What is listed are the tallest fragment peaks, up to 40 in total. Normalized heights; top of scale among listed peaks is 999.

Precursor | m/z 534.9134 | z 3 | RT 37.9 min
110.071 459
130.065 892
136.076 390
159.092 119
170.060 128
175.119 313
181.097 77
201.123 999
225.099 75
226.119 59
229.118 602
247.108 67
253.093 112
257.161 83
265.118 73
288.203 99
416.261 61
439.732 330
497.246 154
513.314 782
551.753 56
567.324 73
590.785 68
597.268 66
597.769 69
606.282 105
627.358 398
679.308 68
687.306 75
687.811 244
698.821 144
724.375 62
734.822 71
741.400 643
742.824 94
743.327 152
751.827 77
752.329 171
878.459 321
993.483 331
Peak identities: 175.12 is y1 +R, 288.20 is y2 +I, 416.26 is y3 +Q, 513.31 is y4 +P, 257.16 is y4 2+, 627.36 is y5 +N, 741.40 is y6 +N, 878.46 is y7 +H, 439.73 is y7 2+, 993.48 is y8 +D, 497.25 is y8 2+, 606.28 is y9 2+ +W(+31.99), 687.81 is y10 2+ +Y, 752.33 is y11 2+ +E, 229.12 is b2 +VE, 724.38 is y6-NH3, 597.77 is y9-NH3 2+, 743.33 is y11-H2O 2+, 201.12 is a2, 225.10 is internal-DH-CO, 226.12 is internal-PQ, 253.09 is internal-DH, 110.07 is imm H, 136.08 is imm Y, 159.09 is imm W
Proposed sequence: VEYW(+31.99)DHNNPQIR
How sure: 90%
Next best: none
Modifications: dioxidation on W4 | Theoretical neutral mass: 1601.7223 Da | Precursor mass error: -2.4 ppm | Share of listed intensity explained: 78% | Measured neutral mass: 1601.718 Da | Order taken from the database: none

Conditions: Cleavage enzyme: trypsin. Instrument: Orbitrap Exploris 480, HCD.